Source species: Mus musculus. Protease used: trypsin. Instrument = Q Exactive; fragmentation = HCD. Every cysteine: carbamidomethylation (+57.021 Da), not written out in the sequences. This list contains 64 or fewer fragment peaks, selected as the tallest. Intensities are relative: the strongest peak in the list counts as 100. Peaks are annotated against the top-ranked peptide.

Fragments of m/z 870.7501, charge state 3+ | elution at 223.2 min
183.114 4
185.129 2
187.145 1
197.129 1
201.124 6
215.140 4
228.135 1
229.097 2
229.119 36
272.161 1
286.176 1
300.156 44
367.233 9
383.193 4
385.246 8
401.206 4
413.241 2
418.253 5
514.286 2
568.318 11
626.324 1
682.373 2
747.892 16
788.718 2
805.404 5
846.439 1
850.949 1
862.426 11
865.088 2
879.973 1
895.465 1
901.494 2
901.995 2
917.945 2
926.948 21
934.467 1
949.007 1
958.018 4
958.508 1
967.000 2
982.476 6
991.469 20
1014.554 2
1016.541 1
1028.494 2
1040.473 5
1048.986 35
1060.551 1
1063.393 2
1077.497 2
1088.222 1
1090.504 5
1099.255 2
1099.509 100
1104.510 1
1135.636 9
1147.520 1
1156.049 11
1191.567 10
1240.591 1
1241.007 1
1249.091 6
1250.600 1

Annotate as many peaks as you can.
m/z 418.253: y3 +RSR
m/z 568.318: y10²⁺
m/z 682.373: y12²⁺ +LD
m/z 747.892: y13²⁺ +M
m/z 805.404: y14²⁺ +D
m/z 862.426: y15²⁺ +N
m/z 926.948: y16²⁺ +E
m/z 991.469: y17²⁺ +E
m/z 1048.986: y18²⁺ +D
m/z 1099.509: y19²⁺ +T
m/z 1156.049: y20²⁺ +I
m/z 1191.567: y21²⁺ +A
m/z 1249.091: y22²⁺ +D
m/z 229.119: b2 +LD
m/z 300.156: b3 +A
m/z 413.241: b4 +I
m/z 514.286: b5 +T
m/z 917.945: y16-H2O²⁺
m/z 1040.473: y18-NH3²⁺
m/z 1090.504: y19-H2O²⁺
m/z 201.124: a2
m/z 272.161: a3
m/z 385.246: a4
m/z 185.129: int AI
m/z 187.145: int IT-CO
m/z 197.129: int IT-H2O
m/z 215.140: int IT
m/z 286.176: int AIT
m/z 401.206: int DAIT

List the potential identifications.
- LDAITDEENDMLDLAFGLTDRSR (0.99)

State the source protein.
Adrenodoxin, mitochondrial (Fdx1, P46656), residues 131 to 153.

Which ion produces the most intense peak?
Peak m/z 1099.509 -> y19²⁺: the last 19 residues (TDEENDMLDLAFGLTDRSR), charge 2+.